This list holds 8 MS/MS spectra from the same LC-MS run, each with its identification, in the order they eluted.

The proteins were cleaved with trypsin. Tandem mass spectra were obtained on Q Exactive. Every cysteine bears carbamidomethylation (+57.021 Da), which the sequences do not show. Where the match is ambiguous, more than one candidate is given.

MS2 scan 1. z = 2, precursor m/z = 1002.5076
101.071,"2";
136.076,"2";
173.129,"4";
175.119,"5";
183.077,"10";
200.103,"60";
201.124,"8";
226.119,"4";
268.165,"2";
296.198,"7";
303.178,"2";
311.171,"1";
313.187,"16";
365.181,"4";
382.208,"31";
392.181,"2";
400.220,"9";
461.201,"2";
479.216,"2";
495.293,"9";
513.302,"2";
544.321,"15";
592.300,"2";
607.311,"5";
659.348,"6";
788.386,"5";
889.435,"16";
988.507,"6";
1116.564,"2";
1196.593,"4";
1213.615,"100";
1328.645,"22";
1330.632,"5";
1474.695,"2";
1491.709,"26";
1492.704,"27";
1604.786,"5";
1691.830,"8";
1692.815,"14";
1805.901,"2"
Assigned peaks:
101.07 → immonium Q
136.08 → immonium Y
173.13 → int(IS-28)
175.12 → y1
183.08 → b2-17
200.10 → b2
201.12 → int(IS)
226.12 → int(PQ)
303.18 → y2
313.19 → b3
382.21 → b4-18
392.18 → int(IYD)
400.22 → b4
479.22 → int(SIYD)
495.29 → b5-18
513.30 → b5
544.32 → y4
607.31 → y10(2+)
659.35 → y5
788.39 → y6
889.44 → y7
988.51 → y8
1116.56 → y9
1196.59 → y10-17
1213.62 → y10
1328.65 → y11
1474.70 → y12-17
1491.71 → y12
1492.70 → y12+i
1604.79 → y13
1691.83 → y14
Best candidate: AQISIYDPQVTEDQIQR
Probability: 0.99
Share of listed intensity explained: 92% | Stretches of unproven order: A1-Q2, Q14-I15

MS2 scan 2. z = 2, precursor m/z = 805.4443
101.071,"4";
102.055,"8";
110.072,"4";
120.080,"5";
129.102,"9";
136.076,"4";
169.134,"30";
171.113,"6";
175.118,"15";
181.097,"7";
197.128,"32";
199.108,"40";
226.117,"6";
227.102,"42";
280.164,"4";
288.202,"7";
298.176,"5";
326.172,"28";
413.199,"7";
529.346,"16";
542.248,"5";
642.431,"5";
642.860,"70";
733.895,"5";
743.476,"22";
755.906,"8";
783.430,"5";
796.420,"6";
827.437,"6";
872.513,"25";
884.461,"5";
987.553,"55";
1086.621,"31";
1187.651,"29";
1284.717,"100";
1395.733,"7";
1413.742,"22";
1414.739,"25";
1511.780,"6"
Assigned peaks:
101.07 → immonium Q
102.06 → immonium E
169.13 → a2
171.11 → int(PT-28)
175.12 → y1
181.10 → int(PT-18)
197.13 → b2
199.11 → int(PT)
227.10 → int(PE)
288.20 → y2
298.18 → a3
326.17 → b3
413.20 → int(PTVD)
529.35 → y4
542.25 → int(PTVDE)
642.43 → y5
642.86 → y11(2+)
743.48 → y6
755.91 → y13(2+)
872.51 → y7
987.55 → y8
1086.62 → y9
1187.65 → y10
1284.72 → y11
1395.73 → y12-18
1413.74 → y12
1414.74 → y12+i
Best candidate: VPEPTVDETIQILR
Probability: 0.99
Share of listed intensity explained: 91% | Stretches of unproven order: Q11-I12

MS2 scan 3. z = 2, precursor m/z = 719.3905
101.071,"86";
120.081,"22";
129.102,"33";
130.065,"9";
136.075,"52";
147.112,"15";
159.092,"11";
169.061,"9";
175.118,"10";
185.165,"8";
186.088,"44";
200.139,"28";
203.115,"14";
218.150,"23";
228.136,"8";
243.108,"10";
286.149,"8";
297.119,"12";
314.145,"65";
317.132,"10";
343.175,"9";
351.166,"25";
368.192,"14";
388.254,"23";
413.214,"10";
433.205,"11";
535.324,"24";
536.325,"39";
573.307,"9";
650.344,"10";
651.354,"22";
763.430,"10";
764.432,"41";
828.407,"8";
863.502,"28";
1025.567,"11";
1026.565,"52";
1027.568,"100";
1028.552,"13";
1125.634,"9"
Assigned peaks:
101.07 → immonium Q
120.08 → immonium F
129.10 → y1-18
136.08 → immonium Y
147.11 → y1
169.06 → b2-17
186.09 → b2
200.14 → y2-18
218.15 → y2
286.15 → a3
297.12 → b3-17
314.15 → b3
388.25 → y4
413.21 → b4
433.21 → int(IDFG)
535.32 → y5
650.34 → y6
763.43 → y7
1025.57 → y9
Best candidate: ANQVYVIDFGLAK
Probability: 0.99
Share of listed intensity explained: 52% | Stretches of unproven order: A1-N2, Y5-V6, G10-L11

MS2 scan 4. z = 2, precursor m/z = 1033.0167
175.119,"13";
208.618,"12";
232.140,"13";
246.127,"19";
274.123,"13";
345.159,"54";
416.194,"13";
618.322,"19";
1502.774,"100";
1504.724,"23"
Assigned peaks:
175.12 → y1
232.14 → y2
246.13 → a2
274.12 → b2
345.16 → b3
416.19 → b4
618.32 → y6
1502.77 → y14
1504.72 → b14
Best candidate: CLAAFPDQQGFLVGSIEGR
Probability: 0.90
Share of listed intensity explained: 96% | Stretches of unproven order: C1-L2, P6-V13, S15-E17

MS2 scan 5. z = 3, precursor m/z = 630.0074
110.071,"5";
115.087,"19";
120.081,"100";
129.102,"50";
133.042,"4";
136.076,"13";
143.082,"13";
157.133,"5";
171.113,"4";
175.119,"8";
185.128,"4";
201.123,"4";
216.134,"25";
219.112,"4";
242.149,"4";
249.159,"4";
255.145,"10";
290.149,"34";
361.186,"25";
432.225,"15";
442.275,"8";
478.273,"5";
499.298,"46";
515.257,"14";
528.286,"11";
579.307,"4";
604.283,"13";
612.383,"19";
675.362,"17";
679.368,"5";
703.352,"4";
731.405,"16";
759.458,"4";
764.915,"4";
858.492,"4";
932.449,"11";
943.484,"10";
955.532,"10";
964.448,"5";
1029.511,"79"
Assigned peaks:
175.12 → y1
290.15 → y2
361.19 → y3
432.23 → y4
679.37 → b12(2+)
Best candidate: KRDAVAM[+15.9949]SQQLLVAADR
Probability: 0.90
Share of listed intensity explained: 14% | Stretches of unproven order: K1-L12

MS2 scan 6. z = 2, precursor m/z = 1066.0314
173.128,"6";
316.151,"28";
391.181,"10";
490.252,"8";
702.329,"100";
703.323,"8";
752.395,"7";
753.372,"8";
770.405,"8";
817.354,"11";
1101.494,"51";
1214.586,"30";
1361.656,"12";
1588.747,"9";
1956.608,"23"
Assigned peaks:
173.13 → a2
316.15 → b3
391.18 → y3
490.25 → y4
702.33 → y6
752.40 → b8-18
753.37 → b8-17
770.41 → b8
817.35 → y7
1101.49 → y10
1214.59 → y11
1361.66 → y12
Best candidate: SLDVGANLFIGNLDPDVDEK
Probability: 0.90
Share of listed intensity explained: 87% | Stretches of unproven order: S1-D3, V4-L8, G11-L13, P15-D16, D18-K20

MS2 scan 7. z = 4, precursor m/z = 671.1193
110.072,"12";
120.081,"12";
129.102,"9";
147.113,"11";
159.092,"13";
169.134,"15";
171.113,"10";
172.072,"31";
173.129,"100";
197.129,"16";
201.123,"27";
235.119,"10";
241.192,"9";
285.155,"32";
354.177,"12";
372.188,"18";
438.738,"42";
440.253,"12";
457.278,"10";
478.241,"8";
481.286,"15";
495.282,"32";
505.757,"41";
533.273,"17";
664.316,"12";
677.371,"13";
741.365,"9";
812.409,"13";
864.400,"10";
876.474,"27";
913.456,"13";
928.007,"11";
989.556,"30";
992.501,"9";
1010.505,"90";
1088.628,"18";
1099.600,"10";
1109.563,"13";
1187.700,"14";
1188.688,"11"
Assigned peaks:
110.07 → immonium H
120.08 → immonium F
129.10 → y1-18
147.11 → y1
159.09 → immonium W
169.13 → int(PV-28)
171.11 → int(GL)
172.07 → int(NG)
173.13 → a2
197.13 → int(PV)
201.12 → b2
235.12 → int(PH)
285.16 → int(LNG)
354.18 → b4-18
372.19 → b4
457.28 → int(LPVF)
478.24 → int(PTAAH)
505.76 → y9(2+)
533.27 → y4
664.32 → int(PTAAHW)
741.37 → y6
812.41 → y7
913.46 → y8
992.50 → y9-18
1010.51 → y9
1109.56 → y10
Best candidate: SLNGLPVFPHVAQIVVPTAAHWAEK
Probability: 0.90
Share of listed intensity explained: 69% | From protein: Stress-related protein (SHCRBa_098_E22_R_280, A0A059Q297) | Location: 148-172 | Stretches of unproven order: S1-L2, N3-G4, L5-V15, A20-H21, W22-E24

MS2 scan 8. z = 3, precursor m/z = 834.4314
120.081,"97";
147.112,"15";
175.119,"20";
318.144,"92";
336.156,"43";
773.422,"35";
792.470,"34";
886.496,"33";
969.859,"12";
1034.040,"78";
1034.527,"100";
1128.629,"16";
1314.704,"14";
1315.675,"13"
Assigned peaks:
120.08 → immonium F
175.12 → y1
318.14 → b3-18
336.16 → b3
773.42 → y6
886.50 → y7
1034.04 → y18(2+)
1128.63 → y9
1314.70 → y11
Best candidate: STFVPPTSLEQADELINEELLR
Probability: 0.90
Share of listed intensity explained: 71% | Stretches of unproven order: S1-F3, P5-Q11, A12-D13, E14-L15, N17-L21